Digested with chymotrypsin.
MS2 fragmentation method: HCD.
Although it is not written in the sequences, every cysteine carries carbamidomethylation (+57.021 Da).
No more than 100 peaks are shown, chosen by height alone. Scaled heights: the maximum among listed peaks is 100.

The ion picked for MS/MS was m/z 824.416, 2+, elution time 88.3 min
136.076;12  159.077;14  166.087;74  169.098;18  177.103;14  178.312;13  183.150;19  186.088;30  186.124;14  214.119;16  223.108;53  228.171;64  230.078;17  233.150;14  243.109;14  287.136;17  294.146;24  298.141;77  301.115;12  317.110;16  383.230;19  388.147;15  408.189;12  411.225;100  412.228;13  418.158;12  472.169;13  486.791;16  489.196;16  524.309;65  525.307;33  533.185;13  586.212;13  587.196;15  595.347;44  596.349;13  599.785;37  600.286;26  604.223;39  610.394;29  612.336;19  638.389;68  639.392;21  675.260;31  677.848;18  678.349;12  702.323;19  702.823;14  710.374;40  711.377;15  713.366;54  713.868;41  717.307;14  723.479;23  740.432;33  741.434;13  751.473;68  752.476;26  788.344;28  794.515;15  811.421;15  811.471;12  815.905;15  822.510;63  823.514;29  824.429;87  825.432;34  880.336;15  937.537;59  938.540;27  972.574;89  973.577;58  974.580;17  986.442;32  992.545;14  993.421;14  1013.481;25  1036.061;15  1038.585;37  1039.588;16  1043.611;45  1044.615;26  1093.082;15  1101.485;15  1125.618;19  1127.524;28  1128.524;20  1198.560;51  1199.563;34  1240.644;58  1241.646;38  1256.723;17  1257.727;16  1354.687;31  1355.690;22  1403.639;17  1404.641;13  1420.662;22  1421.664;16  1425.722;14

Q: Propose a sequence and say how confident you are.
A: {"KVPAEILAN(deam)TSDNAGF": "confident"}

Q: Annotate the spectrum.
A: 166.09 = y1+; 223.11 = y2+; 228.17 = b2+; 243.11 = int NAG; 294.15 = y3+; 298.14 = int PAE; 301.12 = int DNA; 317.11 = int SDN; 388.15 = int SDNA; 408.19 = y4+; 411.23 = int PAEI; 412.23 = int PAEI iso1; 418.16 = int TSDN; 524.31 = int PAEIL; 595.35 = int PAEILA; 596.35 = int PAEILA iso1; 610.39 = a6+; 638.39 = b6+; 639.39 = b6+ iso1; 677.85 = b13++; 678.35 = b13++ iso1; 713.37 = b14++; 713.87 = b14++ iso1; 723.48 = a7+; 751.47 = b7+; 752.48 = b7+ iso1; 794.52 = a8+; 815.91 = precursor-NH3++; 822.51 = b8+; 823.51 = b8+ iso1; 880.34 = y9-NH3+; 937.54 = b9+; 938.54 = b9+ iso1; 993.42 = y10-NH3+; 1038.59 = b10+; 1039.59 = b10+ iso1; 1125.62 = b11+; 1240.64 = b12+; 1241.65 = b12+ iso1; 1354.69 = b13+; 1355.69 = b13+ iso1; 1403.64 = y14-NH3+; 1404.64 = y14-NH3+ iso1; 1420.66 = y14+; 1421.66 = y14+ iso1; 1425.72 = b14+

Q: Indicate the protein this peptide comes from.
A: Lysosome membrane protein 2 (SCARB2, Q14108), residues 296 to 311.

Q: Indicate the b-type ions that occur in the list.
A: b2, b6, b7, b8, b9, b10, b11, b12, b13 and b14.

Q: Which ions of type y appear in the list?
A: y1, y2, y3, y4 and y14.